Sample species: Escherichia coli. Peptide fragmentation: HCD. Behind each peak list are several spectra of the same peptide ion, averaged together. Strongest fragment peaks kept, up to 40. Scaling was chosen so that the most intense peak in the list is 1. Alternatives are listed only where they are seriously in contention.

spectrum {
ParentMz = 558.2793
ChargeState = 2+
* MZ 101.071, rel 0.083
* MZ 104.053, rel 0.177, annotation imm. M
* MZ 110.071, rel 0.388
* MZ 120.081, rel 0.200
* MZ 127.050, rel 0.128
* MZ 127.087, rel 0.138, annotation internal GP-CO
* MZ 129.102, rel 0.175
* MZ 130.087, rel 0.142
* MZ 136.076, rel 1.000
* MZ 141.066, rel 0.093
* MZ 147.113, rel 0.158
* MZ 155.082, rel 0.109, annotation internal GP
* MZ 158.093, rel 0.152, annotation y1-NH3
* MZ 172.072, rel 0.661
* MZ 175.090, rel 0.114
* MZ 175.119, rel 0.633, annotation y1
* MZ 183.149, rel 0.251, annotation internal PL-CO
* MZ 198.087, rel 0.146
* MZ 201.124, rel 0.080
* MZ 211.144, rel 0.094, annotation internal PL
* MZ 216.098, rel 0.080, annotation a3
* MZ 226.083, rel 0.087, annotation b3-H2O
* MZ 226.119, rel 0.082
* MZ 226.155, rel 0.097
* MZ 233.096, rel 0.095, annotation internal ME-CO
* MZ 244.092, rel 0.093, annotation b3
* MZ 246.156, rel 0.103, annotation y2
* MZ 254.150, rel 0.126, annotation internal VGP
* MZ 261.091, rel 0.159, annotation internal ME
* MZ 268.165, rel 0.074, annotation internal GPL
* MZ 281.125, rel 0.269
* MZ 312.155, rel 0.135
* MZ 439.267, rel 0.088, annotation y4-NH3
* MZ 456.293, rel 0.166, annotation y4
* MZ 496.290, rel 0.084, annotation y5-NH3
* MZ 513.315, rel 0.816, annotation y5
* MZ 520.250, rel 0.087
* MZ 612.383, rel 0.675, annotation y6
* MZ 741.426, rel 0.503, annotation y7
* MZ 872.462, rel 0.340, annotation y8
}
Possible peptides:
#1 GN(deam)AMEVGPLAR (near certain)
PTMs: deamidation on N2
Calculated monoisotopic mass: 1114.5441 Da
Matched intensity: 56%
Cleavages seen: 7 of 10
Order taken from the database: G1-A3, P8-L9